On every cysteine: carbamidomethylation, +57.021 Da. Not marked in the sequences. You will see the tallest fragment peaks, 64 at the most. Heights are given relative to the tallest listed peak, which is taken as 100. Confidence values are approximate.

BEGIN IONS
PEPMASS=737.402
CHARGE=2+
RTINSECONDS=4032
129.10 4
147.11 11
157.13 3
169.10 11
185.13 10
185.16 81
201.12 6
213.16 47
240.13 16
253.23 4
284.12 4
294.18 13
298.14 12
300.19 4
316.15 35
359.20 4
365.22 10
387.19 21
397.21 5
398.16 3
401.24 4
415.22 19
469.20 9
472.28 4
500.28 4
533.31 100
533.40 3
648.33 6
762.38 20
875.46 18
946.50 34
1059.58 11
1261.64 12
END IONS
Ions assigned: none made
Peptide matches: unknown

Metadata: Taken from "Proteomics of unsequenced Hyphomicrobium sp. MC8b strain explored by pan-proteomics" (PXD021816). Species of origin: Hyphomicrobium sp. MC8b. Sample conditions: strain: MC8b; material: cells; medium: mineral minimal medium; time: exponential phase; genome: PRJEB40967. Digest: trypsin. The spectra were recorded on Q Exactive HF.